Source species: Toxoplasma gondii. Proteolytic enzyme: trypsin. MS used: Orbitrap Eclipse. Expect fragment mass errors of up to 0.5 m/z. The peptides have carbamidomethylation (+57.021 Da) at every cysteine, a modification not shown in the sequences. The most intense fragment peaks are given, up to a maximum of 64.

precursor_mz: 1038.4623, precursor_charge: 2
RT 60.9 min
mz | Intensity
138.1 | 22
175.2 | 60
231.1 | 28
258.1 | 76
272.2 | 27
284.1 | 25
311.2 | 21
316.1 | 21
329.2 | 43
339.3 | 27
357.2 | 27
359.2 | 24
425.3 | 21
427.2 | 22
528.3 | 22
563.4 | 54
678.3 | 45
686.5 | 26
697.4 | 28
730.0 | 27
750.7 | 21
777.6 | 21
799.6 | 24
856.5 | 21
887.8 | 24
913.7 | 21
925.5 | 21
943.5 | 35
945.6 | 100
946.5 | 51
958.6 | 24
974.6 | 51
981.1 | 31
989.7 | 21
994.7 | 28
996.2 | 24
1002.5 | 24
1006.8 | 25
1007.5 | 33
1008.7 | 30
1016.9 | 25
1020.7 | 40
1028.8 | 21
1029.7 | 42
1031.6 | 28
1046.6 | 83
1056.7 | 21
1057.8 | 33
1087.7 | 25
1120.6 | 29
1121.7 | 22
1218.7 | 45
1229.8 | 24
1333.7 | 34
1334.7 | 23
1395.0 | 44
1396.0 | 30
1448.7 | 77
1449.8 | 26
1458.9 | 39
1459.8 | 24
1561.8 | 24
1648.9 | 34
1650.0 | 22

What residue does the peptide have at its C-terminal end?
Arginine, symbol R.

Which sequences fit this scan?
* ADAVASLDDGDTPAVDCVER: 99%

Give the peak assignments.
945.6	y8
1046.6	y9
1448.7	y13
258.1	b3
175.2	y1
563.4	y4
946.5	y8 13C
678.3	y5
1218.7	y11
1029.7	prec-H2O++
1648.9	y15
1333.7	y12
357.2	b4
339.3	b4-H2O
1449.8	y13 13C
1561.8	y14
1002.5	a11
1334.7	y12 13C
1650.0	y15 13C
777.6	y6

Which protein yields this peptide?
GTPase (TGME49_204350, S8GN97), residues 964 to 983.